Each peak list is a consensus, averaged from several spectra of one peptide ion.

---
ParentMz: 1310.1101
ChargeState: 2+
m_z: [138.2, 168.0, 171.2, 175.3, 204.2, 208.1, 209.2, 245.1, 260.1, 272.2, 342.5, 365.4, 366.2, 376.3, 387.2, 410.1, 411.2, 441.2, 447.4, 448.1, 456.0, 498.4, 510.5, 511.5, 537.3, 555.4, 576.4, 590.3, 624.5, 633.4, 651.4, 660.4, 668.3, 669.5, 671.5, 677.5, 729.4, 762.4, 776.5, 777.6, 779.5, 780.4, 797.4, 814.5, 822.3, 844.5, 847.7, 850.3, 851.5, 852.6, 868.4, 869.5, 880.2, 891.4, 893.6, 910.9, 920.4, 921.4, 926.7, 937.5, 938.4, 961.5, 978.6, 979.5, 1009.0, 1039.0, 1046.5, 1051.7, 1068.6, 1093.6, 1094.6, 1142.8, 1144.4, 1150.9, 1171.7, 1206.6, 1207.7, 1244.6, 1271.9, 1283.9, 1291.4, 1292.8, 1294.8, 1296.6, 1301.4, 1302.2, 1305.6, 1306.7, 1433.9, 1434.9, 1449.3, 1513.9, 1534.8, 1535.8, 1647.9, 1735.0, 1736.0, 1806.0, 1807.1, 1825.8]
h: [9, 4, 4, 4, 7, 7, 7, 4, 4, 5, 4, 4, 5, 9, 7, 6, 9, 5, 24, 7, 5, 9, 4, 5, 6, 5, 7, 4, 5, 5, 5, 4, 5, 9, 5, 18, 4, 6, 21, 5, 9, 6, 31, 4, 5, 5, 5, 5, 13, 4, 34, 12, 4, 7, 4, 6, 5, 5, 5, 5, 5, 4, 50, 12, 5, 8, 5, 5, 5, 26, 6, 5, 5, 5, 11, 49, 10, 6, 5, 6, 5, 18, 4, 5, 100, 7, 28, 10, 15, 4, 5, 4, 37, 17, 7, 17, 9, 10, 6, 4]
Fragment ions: 175.3 y1 +R | 376.3 y3 +NS | 447.4 y4 +A | 576.4 y5 +E | 677.5 y6 +T | 776.5 y7 +V | 891.4 y8 +D | 978.6 y9 +S | 1093.6 y10 +D | 1206.6 y11 +L | 1305.6 y12 +V | 1433.9 y13 +Q | 1534.8 y14 +T | 1647.9 y15 +I | 1735.0 y16 +S | 1806.0 y17 +A | 814.5 b8 | 660.4 y6-NH3 | 961.5 y9-NH3 | 209.2 b2-NH3 | 411.2 b4-NH3 | 498.4 b5-NH3 | 555.4 b6-NH3 | 668.3 b7-H2O | 669.5 b7-NH3 | 797.4 b8-NH3 | 868.4 b9-NH3 | 1068.6 b11-NH3 | 1301.4 prec-H2O^2+ | 777.6 y7 iso1 | 869.5 b9-NH3 iso1 | 979.5 y9 iso1 | 1094.6 y10 iso1 | 1207.7 y11 iso1 | 1306.7 y12 iso1 | 1434.9 y13 iso1 | 1535.8 y14 iso1 | 1736.0 y16 iso1 | 1807.1 y17 iso1
Rank 1: QPSDSGNQASITQVLDSDVTEANSR (almost certain, 99%)
Elemental formula: C104H171N33O46
Monoisotopic mass: 2618.2056 Da
Matched intensity: 65%
Cleavages seen: 16 of 24

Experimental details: Organism: Zea mays. Ions fragmented via HCD. Fragments were measured at unit resolution, so match them within 0.5 m/z.